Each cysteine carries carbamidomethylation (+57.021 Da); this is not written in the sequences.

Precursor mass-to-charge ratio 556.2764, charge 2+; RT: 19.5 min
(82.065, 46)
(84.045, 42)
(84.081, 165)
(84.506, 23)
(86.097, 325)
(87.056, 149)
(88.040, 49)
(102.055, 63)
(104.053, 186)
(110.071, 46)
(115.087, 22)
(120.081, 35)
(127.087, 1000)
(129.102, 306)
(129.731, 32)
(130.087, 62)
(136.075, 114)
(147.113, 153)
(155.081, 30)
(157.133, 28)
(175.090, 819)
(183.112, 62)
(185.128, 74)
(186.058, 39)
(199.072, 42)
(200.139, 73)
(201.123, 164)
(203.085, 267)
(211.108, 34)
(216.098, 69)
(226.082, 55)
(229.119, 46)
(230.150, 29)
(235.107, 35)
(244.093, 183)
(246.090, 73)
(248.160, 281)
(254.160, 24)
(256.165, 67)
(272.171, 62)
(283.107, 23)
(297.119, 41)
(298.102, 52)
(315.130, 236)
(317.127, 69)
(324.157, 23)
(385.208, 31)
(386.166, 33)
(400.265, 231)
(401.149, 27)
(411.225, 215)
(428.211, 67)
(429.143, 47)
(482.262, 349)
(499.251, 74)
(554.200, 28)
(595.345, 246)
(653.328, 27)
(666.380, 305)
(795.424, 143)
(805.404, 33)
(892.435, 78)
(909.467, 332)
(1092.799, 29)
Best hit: AMNEAIAYTK
Posterior probability: 99%
Could also be: none close
Mods: none | Formula: C48H78N12O16S | Monoisotopic mass: 1110.5379 Da | Source protein: Acyl-CoA dehydrogenase, C-terminal domain protein (HMP0721_1528, E6MHP3) | Residues: 256-265
What each peak is:
(82.065, 46) unknown
(84.045, 42) Imm-E-H2O
(84.081, 165) Imm-K-NH3
(84.506, 23) unknown
(86.097, 325) Imm-L/I
(87.056, 149) Imm-N
(88.040, 49) unknown
(102.055, 63) Imm-E
(104.053, 186) Imm-M
(110.071, 46) unknown
(115.087, 22) unknown
(120.081, 35) unknown
(127.087, 1000) unknown
(129.102, 306) y1-H2O
(129.731, 32) unknown
(130.087, 62) y1-NH3
(136.075, 114) Imm-Y
(147.113, 153) y1
(155.081, 30) unknown
(157.133, 28) internal-AI-CO
(175.090, 819) a2
(183.112, 62) unknown
(185.128, 74) internal-AI
(186.058, 39) unknown
(199.072, 42) unknown
(200.139, 73) unknown
(201.123, 164) unknown
(203.085, 267) b2
(211.108, 34) unknown
(216.098, 69) internal-NE-CO
(226.082, 55) internal-NE-H2O
(229.119, 46) unknown
(230.150, 29) y2-H2O
(235.107, 35) internal-AY
(244.093, 183) internal-NE
(246.090, 73) internal-MN
(248.160, 281) y2
(254.160, 24) unknown
(256.165, 67) internal-AIA
(272.171, 62) unknown
(283.107, 23) unknown
(297.119, 41) internal-NEA-H2O
(298.102, 52) unknown
(315.130, 236) internal-NEA
(317.127, 69) b3
(324.157, 23) unknown
(385.208, 31) internal-EAIA
(386.166, 33) unknown
(400.265, 231) unknown
(401.149, 27) unknown
(411.225, 215) y3
(428.211, 67) internal-NEAI
(429.143, 47) b4-NH3
(482.262, 349) y4
(499.251, 74) unknown
(554.200, 28) unknown
(595.345, 246) y5
(653.328, 27) unknown
(666.380, 305) y6
(795.424, 143) y7
(805.404, 33) unknown
(892.435, 78) y8-NH3
(909.467, 332) y8
(1092.799, 29) unknown

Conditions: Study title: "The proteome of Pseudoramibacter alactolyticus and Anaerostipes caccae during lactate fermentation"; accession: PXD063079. The study covers Anaerostipes caccae and Pseudoramibacter alactolyticus. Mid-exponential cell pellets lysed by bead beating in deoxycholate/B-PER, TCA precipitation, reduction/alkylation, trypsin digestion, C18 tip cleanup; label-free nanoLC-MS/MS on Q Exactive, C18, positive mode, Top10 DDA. Proteolytic enzyme: trypsin. MS instrument: Q Exactive | fragmentation: HCD.